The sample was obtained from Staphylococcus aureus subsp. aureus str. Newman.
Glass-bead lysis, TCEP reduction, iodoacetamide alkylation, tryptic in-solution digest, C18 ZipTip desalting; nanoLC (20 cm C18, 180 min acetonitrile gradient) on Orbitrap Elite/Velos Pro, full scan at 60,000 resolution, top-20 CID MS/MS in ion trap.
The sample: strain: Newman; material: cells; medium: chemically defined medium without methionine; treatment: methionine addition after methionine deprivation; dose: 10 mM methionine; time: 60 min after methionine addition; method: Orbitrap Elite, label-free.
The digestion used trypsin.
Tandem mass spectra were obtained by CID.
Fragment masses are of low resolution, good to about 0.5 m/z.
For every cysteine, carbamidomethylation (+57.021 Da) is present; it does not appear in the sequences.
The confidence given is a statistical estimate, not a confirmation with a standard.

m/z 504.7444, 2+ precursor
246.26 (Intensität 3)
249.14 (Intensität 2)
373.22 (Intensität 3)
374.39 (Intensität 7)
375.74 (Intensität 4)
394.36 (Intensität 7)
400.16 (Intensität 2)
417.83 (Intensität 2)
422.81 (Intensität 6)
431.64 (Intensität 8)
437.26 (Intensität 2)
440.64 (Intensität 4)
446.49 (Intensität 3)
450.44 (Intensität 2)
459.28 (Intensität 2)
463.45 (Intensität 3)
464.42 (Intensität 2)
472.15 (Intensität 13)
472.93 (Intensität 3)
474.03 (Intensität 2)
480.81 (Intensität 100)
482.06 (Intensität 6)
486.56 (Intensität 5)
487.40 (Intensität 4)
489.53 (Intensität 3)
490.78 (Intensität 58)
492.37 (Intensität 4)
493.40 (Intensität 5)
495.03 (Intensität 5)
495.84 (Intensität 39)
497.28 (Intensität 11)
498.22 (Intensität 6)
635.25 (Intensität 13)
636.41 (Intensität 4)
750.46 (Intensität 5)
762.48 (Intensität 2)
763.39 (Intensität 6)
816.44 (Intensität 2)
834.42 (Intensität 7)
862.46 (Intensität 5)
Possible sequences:
#1 M[Oxidation]E[Dehydrated]NFDKVK (high, 90%)
Formula: C44H69N11O14S
Precursor error: -0.4 ppm
Cleavages seen: 5 of 7
Order taken from the database: M1-E2, F4-D5
Fragment ions:
- y2, 246.26
- b3, 373.22
- y3, 374.39
- y6++, 375.74
- prec-H2O++, 495.84
- b5, 635.25
- y6, 750.46
- b6, 763.39
- a7, 834.42
- b7, 862.46